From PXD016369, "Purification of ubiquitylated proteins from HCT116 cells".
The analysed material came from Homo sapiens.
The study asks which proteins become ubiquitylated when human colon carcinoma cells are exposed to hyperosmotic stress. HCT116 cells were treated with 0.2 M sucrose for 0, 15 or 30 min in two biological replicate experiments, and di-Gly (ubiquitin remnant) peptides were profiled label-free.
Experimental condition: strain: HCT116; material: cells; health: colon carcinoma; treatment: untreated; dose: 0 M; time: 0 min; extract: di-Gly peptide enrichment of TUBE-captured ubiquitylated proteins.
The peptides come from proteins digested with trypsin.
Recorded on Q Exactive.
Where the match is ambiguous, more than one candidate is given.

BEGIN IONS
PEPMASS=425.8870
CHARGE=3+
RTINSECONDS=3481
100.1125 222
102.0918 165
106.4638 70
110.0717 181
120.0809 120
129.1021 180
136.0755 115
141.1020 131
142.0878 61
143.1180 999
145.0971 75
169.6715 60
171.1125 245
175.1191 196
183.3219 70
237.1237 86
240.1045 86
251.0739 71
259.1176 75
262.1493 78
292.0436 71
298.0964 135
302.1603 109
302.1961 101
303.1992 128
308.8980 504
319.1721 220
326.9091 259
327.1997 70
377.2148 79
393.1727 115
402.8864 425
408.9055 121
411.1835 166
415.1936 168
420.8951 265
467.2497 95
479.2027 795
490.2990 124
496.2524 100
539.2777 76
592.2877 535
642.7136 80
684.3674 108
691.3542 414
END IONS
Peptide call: GLDGK(gg)VIC(cam)GSR (very strong)
Mods: a diglycine remnant of ubiquitin on K5 and carbamidomethylation on C8; Theoretical neutral mass: 1274.6401 Da; Precursor mass error: -0.7 ppm; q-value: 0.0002; From protein: Serine/arginine-rich splicing factor 7 (SRSF7, Q16629); Protein positions: 66-76
Interpreted peaks: a2 143.12 | y4 479.20 | y5 592.29 | y6 691.35 | b2 171.11 | y3 319.17 | y1 175.12 | internal-DGK(gg) 415.19 | b6 684.37 | y7^2 467.25 | y4^2 240.10 | y2 262.15